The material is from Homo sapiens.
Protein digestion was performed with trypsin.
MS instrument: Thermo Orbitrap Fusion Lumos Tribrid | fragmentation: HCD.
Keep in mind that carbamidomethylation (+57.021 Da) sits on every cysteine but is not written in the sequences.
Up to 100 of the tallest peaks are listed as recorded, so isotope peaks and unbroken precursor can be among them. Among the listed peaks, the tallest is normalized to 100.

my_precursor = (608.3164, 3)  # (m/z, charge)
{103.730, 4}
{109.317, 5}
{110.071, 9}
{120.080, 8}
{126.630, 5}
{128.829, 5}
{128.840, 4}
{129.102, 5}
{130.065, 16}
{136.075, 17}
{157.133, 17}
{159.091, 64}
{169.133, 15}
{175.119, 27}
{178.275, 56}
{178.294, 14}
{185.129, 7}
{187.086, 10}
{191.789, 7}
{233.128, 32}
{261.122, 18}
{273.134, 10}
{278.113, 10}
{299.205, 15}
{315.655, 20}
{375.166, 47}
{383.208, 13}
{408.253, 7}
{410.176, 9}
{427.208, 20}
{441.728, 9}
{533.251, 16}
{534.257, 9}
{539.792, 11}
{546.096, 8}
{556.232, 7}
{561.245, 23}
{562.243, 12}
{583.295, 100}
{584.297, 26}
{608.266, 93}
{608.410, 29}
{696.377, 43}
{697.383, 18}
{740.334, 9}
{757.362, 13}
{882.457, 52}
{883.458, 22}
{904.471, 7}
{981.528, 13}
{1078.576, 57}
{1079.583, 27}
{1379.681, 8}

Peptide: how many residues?
The peptide has 15 residues.

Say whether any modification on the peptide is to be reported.
No.

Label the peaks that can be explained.
175.119  y1 +R
427.208  y3 +HD
583.295  y5 +GV
696.377  y6 +L
882.457  y7 +W
441.728  y7++
981.528  y8 +V
1078.576  y9 +P
539.792  y9++
185.129  b2 +LA
410.176  y3-NH3
157.133  a2
233.128  internal PY-CO
261.122  internal PY
278.113  internal YN
375.166  internal PYN
383.208  internal WPV
561.245  internal PYNW
757.362  internal PYNWPV
110.071  immonium H
136.075  immonium Y
159.091  immonium W
562.243  internal PYNW M+1
584.297  y5 M+1
697.383  y6 M+1
883.458  y7 M+1
1079.583  y9 M+1

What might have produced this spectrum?
LAPYNWPVWLGVHDR
Estimated probability: 99%

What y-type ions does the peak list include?
y1, y3, y5, y6, y7, y8 and y9.